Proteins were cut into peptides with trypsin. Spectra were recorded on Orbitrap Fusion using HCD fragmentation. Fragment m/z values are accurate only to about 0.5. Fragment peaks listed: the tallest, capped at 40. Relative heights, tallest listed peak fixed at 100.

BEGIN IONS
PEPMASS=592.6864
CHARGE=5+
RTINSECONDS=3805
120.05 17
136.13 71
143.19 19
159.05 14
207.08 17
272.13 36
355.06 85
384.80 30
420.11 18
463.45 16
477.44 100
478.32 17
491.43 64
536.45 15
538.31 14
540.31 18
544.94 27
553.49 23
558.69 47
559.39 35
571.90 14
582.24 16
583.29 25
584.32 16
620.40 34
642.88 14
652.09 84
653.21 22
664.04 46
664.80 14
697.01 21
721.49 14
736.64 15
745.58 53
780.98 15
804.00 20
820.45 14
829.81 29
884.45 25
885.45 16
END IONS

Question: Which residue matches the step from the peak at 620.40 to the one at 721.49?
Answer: Here the gap is 101.09, a match for threonine (T) with its residue mass of 101.05.

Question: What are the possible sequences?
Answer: VRFHLDANYADPAYSFQNETTRTDK - secure

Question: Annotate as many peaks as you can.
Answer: 120.05 -> imm F; 136.13 -> imm Y; 384.80 -> b(6) 2+; 477.44 -> b(8) 2+; 540.31 -> b(4); 553.49 -> y(14) 3+; 558.69 -> b(9) 2+; 620.40 -> y(5); 652.09 -> b(11) 2+; 721.49 -> y(6); 745.58 -> y(12) 2+; 780.98 -> y(13) 2+ or b(20) 3+; 820.45 -> y(14)-H2O 2+; 829.81 -> y(14) 2+

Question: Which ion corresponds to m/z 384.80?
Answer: The peak at m/z 384.80 comes from b(6) 2+, that is, the first 6 residues (VRFHLD), charge 2+.

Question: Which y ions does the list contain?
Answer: y5, y6, y12 and y14.